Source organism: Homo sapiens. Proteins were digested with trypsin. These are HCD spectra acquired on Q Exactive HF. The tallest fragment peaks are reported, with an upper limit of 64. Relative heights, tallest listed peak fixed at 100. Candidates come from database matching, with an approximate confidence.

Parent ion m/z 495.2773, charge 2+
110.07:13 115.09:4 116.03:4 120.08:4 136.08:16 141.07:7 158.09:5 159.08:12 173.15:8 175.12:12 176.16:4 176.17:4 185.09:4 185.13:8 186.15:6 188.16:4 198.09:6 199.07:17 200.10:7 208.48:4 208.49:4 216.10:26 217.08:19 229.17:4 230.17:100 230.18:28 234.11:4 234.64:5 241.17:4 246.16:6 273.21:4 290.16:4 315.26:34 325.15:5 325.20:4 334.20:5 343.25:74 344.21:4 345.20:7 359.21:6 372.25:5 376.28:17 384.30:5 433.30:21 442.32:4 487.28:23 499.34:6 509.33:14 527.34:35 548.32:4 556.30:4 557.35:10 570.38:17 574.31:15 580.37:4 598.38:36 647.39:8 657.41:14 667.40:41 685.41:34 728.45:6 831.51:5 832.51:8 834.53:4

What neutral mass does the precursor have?
The m/z less the proton mass (1.00728), all multiplied by 2, is 988.540 Da.

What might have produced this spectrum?
[+229.1629]-LPSASAQS
Confidence: fairly high

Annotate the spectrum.
mz,ion
216.10,y(2)-H2O
217.08,y(2)-NH3
230.17,whole tag
234.11,y(2)
315.26,a(1)
343.25,b(1)
499.34,a(3)
509.33,b(3)-H2O
527.34,b(3)
570.38,a(4)
580.37,b(4)-H2O
598.38,b(4)
657.41,a(5)
667.40,b(5)-H2O
685.41,b(5)

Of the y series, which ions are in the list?
y2.